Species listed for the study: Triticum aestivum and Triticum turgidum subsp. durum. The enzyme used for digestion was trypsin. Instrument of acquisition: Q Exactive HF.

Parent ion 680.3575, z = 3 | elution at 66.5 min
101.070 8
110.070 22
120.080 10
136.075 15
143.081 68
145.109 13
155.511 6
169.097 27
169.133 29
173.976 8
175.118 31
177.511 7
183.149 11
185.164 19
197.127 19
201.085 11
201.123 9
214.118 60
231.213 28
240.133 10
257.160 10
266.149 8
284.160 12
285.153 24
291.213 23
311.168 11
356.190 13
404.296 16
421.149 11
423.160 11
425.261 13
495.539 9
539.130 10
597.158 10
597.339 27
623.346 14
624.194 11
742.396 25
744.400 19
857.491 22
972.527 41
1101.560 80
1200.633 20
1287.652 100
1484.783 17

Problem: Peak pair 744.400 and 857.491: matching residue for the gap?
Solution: The difference is 113.091, which corresponds to leucine or isoleucine (L/I), residue mass 113.084.

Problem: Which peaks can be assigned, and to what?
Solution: y_1 +R at 175.118, y_3 +LH at 425.261, y_5 +TA at 597.339, y_6 +F at 744.400, y_7 +L at 857.491, y_8 +D at 972.527, y_9 +E at 1101.560, y_10 +V at 1200.633, y_11 +S at 1287.652, y_13++ +PV at 742.396, b_2 +AA at 143.081, b_3 +A at 214.118, b_4 +A at 285.153, b_5 +A at 356.190, a_4 at 257.160, internal PV-CO at 169.133, internal PV at 197.127, internal AE at 201.085, internal PVS-H2O at 266.149, internal PVS at 284.160, imm H at 110.070, imm F at 120.080

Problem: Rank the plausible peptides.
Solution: {"AAAAAAEPVSVEDLFTALHR": "confident, 99%"}

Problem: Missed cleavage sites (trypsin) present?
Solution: None present.

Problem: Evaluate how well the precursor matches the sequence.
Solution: The calculated m/z comes out at 680.3567, for an error of +1.1 ppm.

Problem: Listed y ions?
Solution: y1, y3, y5, y6, y7, y8, y9, y10, y11 and y13.